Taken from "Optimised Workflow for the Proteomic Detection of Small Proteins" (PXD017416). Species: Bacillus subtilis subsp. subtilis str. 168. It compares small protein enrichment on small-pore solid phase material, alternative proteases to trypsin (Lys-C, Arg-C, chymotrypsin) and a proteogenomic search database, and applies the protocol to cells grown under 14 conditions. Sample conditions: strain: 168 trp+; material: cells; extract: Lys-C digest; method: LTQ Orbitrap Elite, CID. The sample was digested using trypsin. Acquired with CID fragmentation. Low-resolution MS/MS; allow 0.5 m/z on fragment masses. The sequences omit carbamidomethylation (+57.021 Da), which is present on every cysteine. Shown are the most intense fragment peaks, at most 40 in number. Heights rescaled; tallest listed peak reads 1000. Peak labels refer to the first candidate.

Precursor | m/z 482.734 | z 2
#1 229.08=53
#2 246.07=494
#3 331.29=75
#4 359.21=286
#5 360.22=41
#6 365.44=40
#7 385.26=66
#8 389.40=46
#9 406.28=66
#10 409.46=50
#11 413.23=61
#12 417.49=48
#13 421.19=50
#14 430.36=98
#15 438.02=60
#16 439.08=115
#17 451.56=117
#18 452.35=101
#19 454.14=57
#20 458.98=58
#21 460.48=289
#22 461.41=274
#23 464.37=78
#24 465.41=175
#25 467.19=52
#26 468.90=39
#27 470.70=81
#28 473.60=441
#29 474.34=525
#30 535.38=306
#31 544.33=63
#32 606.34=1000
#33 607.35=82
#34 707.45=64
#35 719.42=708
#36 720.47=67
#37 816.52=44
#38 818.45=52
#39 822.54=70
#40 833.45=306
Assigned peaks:
- y3 +QMK, 406.28
- y4 +E, 535.38
- y5 +A, 606.34
- y6 +I, 719.42
- y7 +N, 833.45
- b2 +MN, 246.07
- b3 +I, 359.21
- b4 +A, 430.36
- b7 +EQM, 818.45
- y7-NH3, 816.52
- b2-NH3, 229.08
- b4-NH3, 413.23
- a3, 331.29
- precursor-H2O++, 473.60
- y5 iso1, 607.35
- y6 iso1, 720.47
Sequence: MNIAEQMK
Assignment confidence: high, 99%
Formula: C39H69N11O13S2
Calculated mass: 963.4518 Da
Bonds covered: 6 of 7
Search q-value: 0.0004
Protein: Arginine--tRNA ligase (argS, P46906)
Neutral mass: 963.453 Da